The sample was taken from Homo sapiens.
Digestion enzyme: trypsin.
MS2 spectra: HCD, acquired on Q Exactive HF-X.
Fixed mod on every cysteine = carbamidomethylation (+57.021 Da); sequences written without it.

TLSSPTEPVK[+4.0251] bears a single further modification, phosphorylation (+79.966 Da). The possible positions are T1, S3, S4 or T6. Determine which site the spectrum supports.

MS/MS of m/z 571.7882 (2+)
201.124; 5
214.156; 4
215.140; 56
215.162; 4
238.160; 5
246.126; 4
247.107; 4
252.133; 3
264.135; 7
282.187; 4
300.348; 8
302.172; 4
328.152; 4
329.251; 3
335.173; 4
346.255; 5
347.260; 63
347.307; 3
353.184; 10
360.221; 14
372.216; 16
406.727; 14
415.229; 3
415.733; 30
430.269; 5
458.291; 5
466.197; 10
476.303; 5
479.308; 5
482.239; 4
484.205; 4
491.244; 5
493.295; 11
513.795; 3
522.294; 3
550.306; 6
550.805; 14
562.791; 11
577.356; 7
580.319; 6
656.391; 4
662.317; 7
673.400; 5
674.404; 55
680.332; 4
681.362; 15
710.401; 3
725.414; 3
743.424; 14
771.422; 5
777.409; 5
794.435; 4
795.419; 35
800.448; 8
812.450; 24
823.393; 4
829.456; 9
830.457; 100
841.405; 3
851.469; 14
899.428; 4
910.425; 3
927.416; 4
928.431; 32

b(3) at 302.172 and y(7) at 841.405 can be explained by S4 but not by S3. When tested against y(5) at 577.356 and y(6) at 674.404, the placement at S4 holds and the placement at T6 does not. b(2) at 215.140, b(3) at 302.172 and y(8) at 928.431 will fit S4 but will not fit T1. The modified site is S4, giving TLSS[+79.9663]PTEPVK[+4.0251].

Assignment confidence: almost certain, 99%
Assigned peaks: 830.457 is y(8)-H3PO4; 347.260 is y(3); 215.140 is b(2); 674.404 is y(6); 928.431 is y(8); 415.733 is y(8)-H3PO4(2+); 372.216 is y(7)-H3PO4(2+); 743.424 is y(7)-H3PO4; 577.356 is y(5); 476.303 is y(4); 458.291 is y(4)-H2O; 201.124 is int(LS); 302.172 is b(3); 823.393 is y(7)-H2O; 656.391 is y(6)-H2O; 328.152 is int(PTE); 910.425 is y(8)-H2O; 329.251 is y(3)-H2O; 841.405 is y(7)